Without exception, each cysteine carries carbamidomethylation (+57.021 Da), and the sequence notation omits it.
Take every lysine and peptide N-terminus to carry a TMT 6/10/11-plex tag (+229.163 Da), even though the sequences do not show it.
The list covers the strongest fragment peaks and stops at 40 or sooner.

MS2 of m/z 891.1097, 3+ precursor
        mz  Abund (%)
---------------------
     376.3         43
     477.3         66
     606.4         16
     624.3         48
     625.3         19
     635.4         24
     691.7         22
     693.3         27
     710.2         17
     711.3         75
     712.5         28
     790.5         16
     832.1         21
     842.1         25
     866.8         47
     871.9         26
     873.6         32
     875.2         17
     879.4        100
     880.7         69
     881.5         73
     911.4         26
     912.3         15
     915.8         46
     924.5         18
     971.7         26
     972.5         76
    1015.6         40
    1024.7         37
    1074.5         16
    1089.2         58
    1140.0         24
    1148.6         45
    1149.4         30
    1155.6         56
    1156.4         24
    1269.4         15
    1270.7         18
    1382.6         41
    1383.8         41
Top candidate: SAELS[Phospho]EDDLLSQYSLSFTK, 0.65; or S[Phospho]AELSEDDLLSQYSLSFTK, 0.30
The site of the modification is ambiguous.
Source protein: Exonuclease 1 (EXO1, Q9UQ84)
Location: 422-440
Protein's organism: Homo sapiens
Neutral mass: 2670.307 Da
Annotation for the leading candidate:
  711.3 y4
  880.7 b13(2+)
  477.3 y2
  1089.2 b17-H2O(2+)
  624.3 y3
  1148.6 b18(2+)
  376.3 y1
  1382.6 b10
  1015.6 b16-H2O(2+)
  1024.7 b16(2+)
  873.6 y13(2+)
  712.5 y4 13C
  871.9 b13-H2O(2+)
  911.4 y6
  635.4 b9(2+)
  1140.0 b18-H2O(2+) or b18-NH3(2+)
  691.7 b10(2+)
  832.1 b13-H3PO4(2+)
  625.3 y3 13C
  924.5 b14(2+)
  875.2 b14-H3PO4(2+)
  606.4 y3-H2O
  1074.5 y7
  790.5 b12-H2O(2+)
  912.3 y6 13C
  1269.4 b9

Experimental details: Taxonomy: Homo sapiens. Nuclear/cytosolic fractionation; LysC/trypsin digestion, TMT labelling and pooling, Fe-NTA phosphopeptide enrichment, high-pH reversed-phase fractionation (6 fractions); nanoLC on Accucore150 C18, Orbitrap Fusion Lumos, SPS-MS3 TMT. Digestion: trypsin. MS instrument: Orbitrap Fusion Lumos | fragmentation: CID. Fragment masses are of low resolution, good to about 0.5 m/z.